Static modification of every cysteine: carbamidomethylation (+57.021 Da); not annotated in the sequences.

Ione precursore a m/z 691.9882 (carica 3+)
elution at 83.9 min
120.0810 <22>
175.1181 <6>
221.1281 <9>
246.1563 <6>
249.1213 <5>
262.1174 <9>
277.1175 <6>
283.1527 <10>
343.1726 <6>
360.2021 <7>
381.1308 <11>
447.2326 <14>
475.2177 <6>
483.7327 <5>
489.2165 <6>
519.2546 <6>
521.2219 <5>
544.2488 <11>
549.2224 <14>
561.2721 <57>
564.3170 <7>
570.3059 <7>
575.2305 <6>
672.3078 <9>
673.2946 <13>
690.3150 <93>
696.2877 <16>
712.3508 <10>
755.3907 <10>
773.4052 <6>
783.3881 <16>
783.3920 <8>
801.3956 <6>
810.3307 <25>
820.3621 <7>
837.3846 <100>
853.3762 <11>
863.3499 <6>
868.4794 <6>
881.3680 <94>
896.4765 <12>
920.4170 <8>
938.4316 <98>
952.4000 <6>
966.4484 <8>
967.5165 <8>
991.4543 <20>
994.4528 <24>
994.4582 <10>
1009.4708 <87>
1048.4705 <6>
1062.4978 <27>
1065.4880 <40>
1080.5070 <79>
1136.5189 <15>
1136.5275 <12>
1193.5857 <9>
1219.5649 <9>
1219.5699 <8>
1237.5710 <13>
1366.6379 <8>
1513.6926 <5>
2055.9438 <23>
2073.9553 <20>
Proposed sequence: GRS(+79.97)PAFNALAATFENSNAR (99%)
Cleavages seen: 15 of 18
Peak labels: y1 at 175.1181, y2 at 246.1563, y3 at 360.2021, y4 at 447.2326, y5 at 561.2721, y6 at 690.3150, y7 at 837.3846, y8 at 938.4316, y9 at 1009.4708, y10 at 1080.5070, y11 at 1193.5857, b3 at 381.1308, b5 at 549.2224, b6 at 696.2877, b7 at 810.3307, b8 at 881.3680, b9 at 994.4528, b10 at 1065.4880, b11 at 1136.5275, b12 at 1237.5710, b14 at 1513.6926, y3-NH3 at 343.1726, y5-NH3 at 544.2488, y6-H2O at 672.3078, y6-NH3 at 673.2946, y7-NH3 at 820.3621, y8-H2O at 920.4170, y9-H2O at 991.4543, y10-H2O at 1062.4978, b3-H3PO4 at 283.1527, b7-H3PO4 at 712.3508, b8-H3PO4 at 783.3881, b8-H2O at 863.3499, b9-H3PO4 at 896.4765, b9-NH3++ at 489.2165, b10-H3PO4 at 967.5165, b10-NH3 at 1048.4705, b12-H2O at 1219.5649, b12-H3PO4++ at 570.3059, b13-H2O at 1366.6379, a5 at 521.2219, a8 at 853.3762, precursor at 2073.9553, TF-CO internal at 221.1281, TF internal at 249.1213, FN internal at 262.1174, FE internal at 277.1175, imm F at 120.0810

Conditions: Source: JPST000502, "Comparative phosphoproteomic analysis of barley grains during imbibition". Sample details: organism: Hordeum vulgare; strain: Golden Promise; material: embryo; extract: phosphopeptide enrichment (HAMMOC, titania). enzyme=trypsin. Run on TripleTOF 5600.